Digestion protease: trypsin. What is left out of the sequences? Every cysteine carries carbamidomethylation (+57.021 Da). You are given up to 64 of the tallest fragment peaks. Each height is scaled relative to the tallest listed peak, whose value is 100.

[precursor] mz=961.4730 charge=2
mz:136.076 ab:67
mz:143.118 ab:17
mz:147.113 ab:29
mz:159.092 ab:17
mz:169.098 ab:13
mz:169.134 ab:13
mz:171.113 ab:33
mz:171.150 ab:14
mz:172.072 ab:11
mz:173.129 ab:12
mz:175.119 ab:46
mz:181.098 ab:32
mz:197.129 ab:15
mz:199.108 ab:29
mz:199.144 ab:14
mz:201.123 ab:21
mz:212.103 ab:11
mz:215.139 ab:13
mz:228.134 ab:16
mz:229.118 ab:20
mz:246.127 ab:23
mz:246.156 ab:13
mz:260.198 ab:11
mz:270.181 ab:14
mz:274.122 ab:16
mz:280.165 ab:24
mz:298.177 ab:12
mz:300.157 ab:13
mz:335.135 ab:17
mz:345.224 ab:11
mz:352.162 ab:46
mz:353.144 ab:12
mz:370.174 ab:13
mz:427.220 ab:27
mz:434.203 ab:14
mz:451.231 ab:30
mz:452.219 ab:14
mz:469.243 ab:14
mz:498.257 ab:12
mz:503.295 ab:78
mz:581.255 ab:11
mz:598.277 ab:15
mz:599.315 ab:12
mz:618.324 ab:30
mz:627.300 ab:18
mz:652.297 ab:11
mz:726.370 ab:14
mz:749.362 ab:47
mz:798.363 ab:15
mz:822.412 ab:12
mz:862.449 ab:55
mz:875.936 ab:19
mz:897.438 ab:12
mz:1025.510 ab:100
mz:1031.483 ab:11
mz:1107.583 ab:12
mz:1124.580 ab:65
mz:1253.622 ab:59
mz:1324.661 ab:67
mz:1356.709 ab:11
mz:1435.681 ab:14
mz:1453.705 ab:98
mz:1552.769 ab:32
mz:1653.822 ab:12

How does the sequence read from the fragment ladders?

With m/z 961.4730 and charge 2+, the precursor has a neutral mass of 1920.931 Da.

y series (read from the C-terminus; start 19.018, water plus a proton):
y1 175.119: +156.101 = R
y2 246.156: +71.037 = A
y3 345.224: +99.068 = V
y5 503.295: +158.071 = a gap, perhaps A + S, or G + T
y6 618.324: +115.029 = D
y7 749.362: +131.038 = M
y8 862.449: +113.087 = L/I
y9 1025.510: +163.061 = Y
y10 1124.580: +99.070 = V
y11 1253.622: +129.042 = E
y12 1324.661: +71.039 = A
y13 1453.705: +129.044 = E
y14 1552.769: +99.064 = V
y15 1653.822: +101.053 = T
Subtract the last y ion from the whole peptide (MH+): 268.12 = a gap, perhaps H + M

Start at 1.007 (a proton) and follow the b series from the N-terminus:
b2 172.072: +171.065 = a gap, perhaps G + N
b4 370.174: +198.102 = a gap, perhaps P + T
b5 469.243: +99.069 = V
b? 798.363: +329.120 = an unassigned stretch
b? 897.438: +99.075 = V

Between the cleavages of b 172.072 and y 1653.822, by the precursor mass: 97.05 = P

Together the steps give <gap 171.065>PTVEAEVYLMD<gap 158.071>VAR, with each open stretch written as its mass. Leu and Ile weigh the same, so both are written L.

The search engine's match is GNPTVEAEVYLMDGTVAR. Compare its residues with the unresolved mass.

171.065 = GN (calculated 171.064)
158.071 = GT (calculated 158.069)
Its calculated mass is 1920.925 Da, and the precursor gives 1920.931.

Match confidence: 99%
Peak assignments: 136.08 = imm. Y; 143.12 = internal-VA-CO; 171.11 = internal-VA; 172.07 = b2; 173.13 = internal-TV-CO; 175.12 = y1; 181.10 = internal-PT-H2O; 199.11 = internal-PT; 201.12 = internal-TV; 212.10 = internal-NP; 229.12 = internal-VE; 246.16 = y2; 280.17 = internal-PTV-H2O; 298.18 = internal-PTV; 300.16 = internal-VEA; 345.22 = y3; 352.16 = b4-H2O; 353.14 = b4-NH3; 370.17 = b4; 427.22 = internal-PTVE; 451.23 = b5-H2O; 452.22 = b5-NH3; 469.24 = b5; 498.26 = internal-PTVEA; 503.30 = y5; 581.26 = b6-NH3; 618.32 = y6; 627.30 = internal-PTVEAE; 652.30 = b7-NH3; 749.36 = y7; 798.36 = b8; 862.45 = y8; 875.94 = y16²⁺; 897.44 = b9; 1025.51 = y9; 1124.58 = y10; 1253.62 = y11; 1324.66 = y12; 1435.68 = y13-H2O; 1453.71 = y13; 1552.77 = y14; 1653.82 = y15